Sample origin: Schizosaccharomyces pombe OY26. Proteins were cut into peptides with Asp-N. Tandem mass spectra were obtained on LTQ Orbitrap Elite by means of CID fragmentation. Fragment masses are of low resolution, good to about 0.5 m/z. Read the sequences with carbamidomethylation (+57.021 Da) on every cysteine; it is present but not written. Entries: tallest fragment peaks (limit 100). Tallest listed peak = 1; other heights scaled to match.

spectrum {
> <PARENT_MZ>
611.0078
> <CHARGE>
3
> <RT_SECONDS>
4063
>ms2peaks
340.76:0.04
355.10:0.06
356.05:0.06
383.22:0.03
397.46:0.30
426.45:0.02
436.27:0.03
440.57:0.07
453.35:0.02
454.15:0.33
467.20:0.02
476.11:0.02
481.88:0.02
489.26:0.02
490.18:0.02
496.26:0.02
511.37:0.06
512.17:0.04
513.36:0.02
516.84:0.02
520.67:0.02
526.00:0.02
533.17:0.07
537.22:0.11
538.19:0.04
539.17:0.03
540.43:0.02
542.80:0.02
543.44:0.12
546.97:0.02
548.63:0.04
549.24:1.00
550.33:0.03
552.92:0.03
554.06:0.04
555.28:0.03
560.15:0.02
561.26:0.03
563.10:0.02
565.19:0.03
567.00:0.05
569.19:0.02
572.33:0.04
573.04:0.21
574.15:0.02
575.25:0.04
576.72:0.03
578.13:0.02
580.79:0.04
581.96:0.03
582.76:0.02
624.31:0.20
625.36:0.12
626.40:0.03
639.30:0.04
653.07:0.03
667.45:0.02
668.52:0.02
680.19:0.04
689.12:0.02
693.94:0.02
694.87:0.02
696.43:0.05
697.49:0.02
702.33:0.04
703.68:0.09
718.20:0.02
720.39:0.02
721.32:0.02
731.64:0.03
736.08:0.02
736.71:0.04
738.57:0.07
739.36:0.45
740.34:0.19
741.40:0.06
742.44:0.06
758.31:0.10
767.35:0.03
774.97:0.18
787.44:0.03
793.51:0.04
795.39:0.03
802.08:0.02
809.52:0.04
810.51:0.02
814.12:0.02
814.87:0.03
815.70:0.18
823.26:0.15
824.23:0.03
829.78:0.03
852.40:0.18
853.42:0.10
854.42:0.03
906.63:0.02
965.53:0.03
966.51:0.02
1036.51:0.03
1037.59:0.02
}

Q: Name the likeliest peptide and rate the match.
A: {"DAPAAKKIAIIDSTNFR": "99%"}

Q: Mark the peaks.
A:
b4 355.10
y3 436.27
y4 537.22
y4+i 538.19
y15^3 549.24
y16^3 573.04
y10^2 575.25
y5 624.31
y12^2 703.68
y6 739.36
y6+i 740.34
b8 795.39
y15^2 823.26
y7 852.40
y7+i 853.42
y8 965.53
y8+i 966.51
y9 1036.51
y9+i 1037.59

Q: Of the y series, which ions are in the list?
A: y3, y4, y5, y6, y7, y8, y9, y10, y12, y15 and y16.